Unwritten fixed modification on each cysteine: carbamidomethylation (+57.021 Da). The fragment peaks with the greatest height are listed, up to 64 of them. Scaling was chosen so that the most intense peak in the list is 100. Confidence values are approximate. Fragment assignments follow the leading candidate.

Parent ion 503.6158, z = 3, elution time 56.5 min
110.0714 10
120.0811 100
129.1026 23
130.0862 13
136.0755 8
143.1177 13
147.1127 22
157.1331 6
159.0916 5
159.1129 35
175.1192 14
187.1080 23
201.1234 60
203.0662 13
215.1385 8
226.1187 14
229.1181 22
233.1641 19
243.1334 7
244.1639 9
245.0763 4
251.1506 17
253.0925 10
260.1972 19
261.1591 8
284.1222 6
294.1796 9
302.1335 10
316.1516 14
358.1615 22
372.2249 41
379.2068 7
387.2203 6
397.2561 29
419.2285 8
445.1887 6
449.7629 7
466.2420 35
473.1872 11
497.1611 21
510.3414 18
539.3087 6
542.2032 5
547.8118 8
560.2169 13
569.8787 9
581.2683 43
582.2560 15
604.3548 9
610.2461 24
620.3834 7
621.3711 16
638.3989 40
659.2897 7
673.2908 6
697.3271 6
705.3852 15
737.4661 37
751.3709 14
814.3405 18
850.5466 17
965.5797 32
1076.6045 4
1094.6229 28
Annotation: 147.1127 -> y1 +K, 260.1972 -> y2 +L, 397.2561 -> y3 +H, 510.3414 -> y4 +L, 638.3989 -> y5 +Q, 737.4661 -> y6 +V, 850.5466 -> y7 +L, 965.5797 -> y8 +D, 1094.6229 -> y9 +E, 547.8118 -> y9^2+, 604.3548 -> y10^2+ +I, 705.3852 -> y12^2+ +SD, 187.1080 -> b2 +VS, 302.1335 -> b3 +D, 659.2897 -> b6 +IED, 129.1026 -> y1-H2O, 130.0862 -> y1-NH3, 621.3711 -> y5-NH3, 1076.6045 -> y9-H2O, 284.1222 -> b3-H2O, 159.1129 -> a2, 316.1516 -> int. SDI, 358.1615 -> int. DIE, 379.2068 -> int. QLH, 473.1872 -> int. DIED, 110.0714 -> H immonium
Hits:
- VSDIEDLVQLHLK (prob. 0.99)
Modifications: none
Precursor error: +0.6 ppm
Bonds covered: 12 of 12
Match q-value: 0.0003
Taxon: Psylliodes chrysocephalus

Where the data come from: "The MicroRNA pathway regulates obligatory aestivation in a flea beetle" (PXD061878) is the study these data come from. Species: Psylliodes chrysocephalus. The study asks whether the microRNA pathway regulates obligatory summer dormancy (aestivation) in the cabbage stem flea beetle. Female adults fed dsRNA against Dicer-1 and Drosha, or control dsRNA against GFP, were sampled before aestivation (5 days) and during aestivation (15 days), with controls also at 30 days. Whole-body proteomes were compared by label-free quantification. Recorded for this sample: material: whole body, adult females (pool of 4). Cleavage enzyme: trypsin. The spectra come from Q Exactive, and fragmentation was by HCD.